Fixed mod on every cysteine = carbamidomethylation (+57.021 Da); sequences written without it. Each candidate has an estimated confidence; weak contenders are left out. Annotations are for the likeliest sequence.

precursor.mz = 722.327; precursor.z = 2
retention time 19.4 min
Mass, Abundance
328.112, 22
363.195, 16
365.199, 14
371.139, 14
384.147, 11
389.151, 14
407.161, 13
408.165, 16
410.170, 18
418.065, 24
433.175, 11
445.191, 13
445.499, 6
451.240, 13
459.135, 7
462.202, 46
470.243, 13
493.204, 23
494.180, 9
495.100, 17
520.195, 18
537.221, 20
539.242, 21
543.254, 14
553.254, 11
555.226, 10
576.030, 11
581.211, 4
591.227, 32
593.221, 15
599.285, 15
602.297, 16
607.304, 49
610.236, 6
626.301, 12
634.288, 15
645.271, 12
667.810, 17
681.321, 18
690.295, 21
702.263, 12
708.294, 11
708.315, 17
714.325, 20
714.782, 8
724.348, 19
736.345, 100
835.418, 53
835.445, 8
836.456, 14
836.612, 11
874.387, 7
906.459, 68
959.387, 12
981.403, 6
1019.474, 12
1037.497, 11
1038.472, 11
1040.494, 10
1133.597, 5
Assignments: 389.151 [b4-H2O], 407.161 [b4], 520.195 [b5-H2O], 591.227 [b6-H2O], 607.304 [y7], 634.288 [y13-H2O^2], 690.295 [b7-H2O], 708.315 [b7], 736.345 [y8], 835.418 [y9], 906.459 [y10], 1019.474 [y11-H2O], 1037.497 [y11]
Best candidate: GTM[+15.9949]TMAVESAGTSGK
Probability: 90%
Competing matches: none found
Mods: oxidation on M3
Explained intensity: 40%
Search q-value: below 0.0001
Protein: ATP-binding protein Uup (uup, Q45978)
Residues: 268-282
Order taken from the database: G1-T4, S9-K15

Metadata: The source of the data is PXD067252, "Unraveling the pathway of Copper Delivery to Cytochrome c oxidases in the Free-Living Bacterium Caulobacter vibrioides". The sample analysed here came from Caulobacter vibrioides NA1000. Sample conditions: strain: NA1000; material: whole cells. The peptides result from digestion with trypsin. The spectra were recorded on timsTOF Pro.